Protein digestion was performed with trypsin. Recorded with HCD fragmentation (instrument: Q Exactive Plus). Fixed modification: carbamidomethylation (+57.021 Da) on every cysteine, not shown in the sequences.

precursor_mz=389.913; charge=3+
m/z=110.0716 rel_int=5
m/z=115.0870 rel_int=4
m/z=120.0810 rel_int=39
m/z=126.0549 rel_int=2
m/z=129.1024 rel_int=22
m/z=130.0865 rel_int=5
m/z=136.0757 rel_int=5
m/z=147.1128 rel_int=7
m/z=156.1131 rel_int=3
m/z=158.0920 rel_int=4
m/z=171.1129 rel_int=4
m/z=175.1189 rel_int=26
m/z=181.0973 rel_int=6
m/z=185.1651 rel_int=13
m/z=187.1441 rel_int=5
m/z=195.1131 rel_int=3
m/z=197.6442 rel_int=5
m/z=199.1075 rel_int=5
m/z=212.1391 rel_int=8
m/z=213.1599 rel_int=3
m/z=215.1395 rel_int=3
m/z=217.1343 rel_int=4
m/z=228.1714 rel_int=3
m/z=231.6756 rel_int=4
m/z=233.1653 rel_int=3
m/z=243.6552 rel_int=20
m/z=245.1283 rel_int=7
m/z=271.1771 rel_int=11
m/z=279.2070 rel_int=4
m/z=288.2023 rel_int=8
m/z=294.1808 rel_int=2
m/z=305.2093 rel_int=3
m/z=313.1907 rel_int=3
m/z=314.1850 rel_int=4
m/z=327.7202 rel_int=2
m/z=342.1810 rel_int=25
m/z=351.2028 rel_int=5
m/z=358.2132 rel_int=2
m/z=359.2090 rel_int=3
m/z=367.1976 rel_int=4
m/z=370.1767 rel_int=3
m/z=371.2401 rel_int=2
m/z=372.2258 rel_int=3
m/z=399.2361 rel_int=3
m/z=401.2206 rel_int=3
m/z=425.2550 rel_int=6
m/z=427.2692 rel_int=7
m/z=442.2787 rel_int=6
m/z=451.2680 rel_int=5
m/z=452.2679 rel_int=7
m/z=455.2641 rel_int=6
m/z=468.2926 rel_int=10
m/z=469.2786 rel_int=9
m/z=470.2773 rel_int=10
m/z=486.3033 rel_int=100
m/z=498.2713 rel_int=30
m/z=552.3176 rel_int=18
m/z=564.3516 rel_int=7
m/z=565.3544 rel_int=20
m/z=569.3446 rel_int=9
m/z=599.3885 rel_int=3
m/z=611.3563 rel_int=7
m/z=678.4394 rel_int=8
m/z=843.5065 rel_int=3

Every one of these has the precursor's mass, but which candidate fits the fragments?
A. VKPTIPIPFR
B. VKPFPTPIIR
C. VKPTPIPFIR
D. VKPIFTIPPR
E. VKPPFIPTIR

E.

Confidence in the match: 0.98
Explained peaks: imm F (120.0810) | y1-NH3+ (158.0920) | internal PT-CO (171.1129) | y1+ (175.1189) | internal PT-H2O (181.0973) | internal TI-CO (187.1441) | internal PP (195.1131) | internal PT (199.1075) | internal TI (215.1395) | internal PF-CO (217.1343) | b2+ (228.1714) | y4++ (243.6552) | internal PF (245.1283) | y2-NH3+ (271.1771) | y2+ (288.2023) | internal PPF (342.1810) | internal PFI (358.2132) | y3-H2O+ (371.2401) | y3-NH3+ (372.2258) | internal PPFI (455.2641) | y4-H2O+ (468.2926) | y4-NH3+ (469.2786) | internal KPPF (470.2773) | y4+ (486.3033) | b5-NH3+ (552.3176) | b5+ (569.3446) | y5+ (599.3885) | y7+ (843.5065)